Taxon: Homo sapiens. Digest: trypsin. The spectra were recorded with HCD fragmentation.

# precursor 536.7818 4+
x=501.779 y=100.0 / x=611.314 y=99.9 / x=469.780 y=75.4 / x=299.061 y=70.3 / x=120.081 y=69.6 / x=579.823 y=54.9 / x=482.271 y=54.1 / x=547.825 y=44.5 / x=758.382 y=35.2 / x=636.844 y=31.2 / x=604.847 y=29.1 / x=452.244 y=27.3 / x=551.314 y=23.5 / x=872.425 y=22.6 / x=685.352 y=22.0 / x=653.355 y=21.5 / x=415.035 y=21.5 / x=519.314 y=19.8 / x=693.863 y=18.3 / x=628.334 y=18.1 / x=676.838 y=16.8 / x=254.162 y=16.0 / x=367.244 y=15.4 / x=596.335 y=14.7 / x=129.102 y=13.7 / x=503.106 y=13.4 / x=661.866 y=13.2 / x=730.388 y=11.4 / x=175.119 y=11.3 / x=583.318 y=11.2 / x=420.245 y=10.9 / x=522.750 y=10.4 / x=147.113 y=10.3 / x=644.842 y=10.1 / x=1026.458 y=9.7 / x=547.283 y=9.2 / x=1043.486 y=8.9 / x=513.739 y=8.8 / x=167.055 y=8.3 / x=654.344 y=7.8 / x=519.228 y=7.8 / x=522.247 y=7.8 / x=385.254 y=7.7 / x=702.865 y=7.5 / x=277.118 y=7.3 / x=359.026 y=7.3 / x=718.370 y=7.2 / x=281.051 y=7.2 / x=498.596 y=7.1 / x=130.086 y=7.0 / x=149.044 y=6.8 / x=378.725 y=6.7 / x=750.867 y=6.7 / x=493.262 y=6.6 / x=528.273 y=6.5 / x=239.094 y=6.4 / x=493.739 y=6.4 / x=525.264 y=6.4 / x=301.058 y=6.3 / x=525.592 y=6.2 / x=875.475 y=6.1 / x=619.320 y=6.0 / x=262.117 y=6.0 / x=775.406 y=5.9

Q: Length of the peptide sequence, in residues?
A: The peptide has 18 residues.

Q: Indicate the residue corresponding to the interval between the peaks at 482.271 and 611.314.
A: Measured gap 129.043 versus residue mass 129.043: a match to glutamate (E).

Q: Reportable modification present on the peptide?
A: Yes, as follows: oxidation on M12.

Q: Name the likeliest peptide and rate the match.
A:
1. RPLDEFNNGVVM(ox)TNRPLR: 99%

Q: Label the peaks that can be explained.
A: immonium F 120.081, y1 175.119, b2 254.162, int. FN 262.117, int. EF 277.118, b3 367.244, y6++ 378.725, y3 385.254, y7-CH4SO++ 420.245, y7++ 452.244, y8-CH4SO++ 469.780, b4 482.271, y8-NH3++ 493.262, b8++ 493.739, y8++ 501.779, b9-NH3++ 513.739, y9-CH4SO++ 519.314, b9++ 522.247, y10-CH4SO++ 547.825, y9++ 551.314, y10++ 579.823, a5 583.318, y11-CH4SO++ 604.847, b5 611.314, y11-NH3++ 628.334, y11++ 636.844, y12-CH4SO++ 661.866, y12-NH3++ 685.352, y12++ 693.863, a6 730.388, b6 758.382, b7 872.425, b9-NH3 1026.458, b9 1043.486

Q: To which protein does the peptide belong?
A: Neuralized-like protein 4 (NEURL4, Q96JN8), residues 341 to 358.

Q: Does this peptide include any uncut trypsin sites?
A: Count: 0.

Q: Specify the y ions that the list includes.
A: y1, y3, y6, y7, y8, y9, y10, y11 and y12.

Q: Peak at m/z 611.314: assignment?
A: Peak at m/z 611.314, assigned b5: the first 5 residues (RPLDE), charge 1+.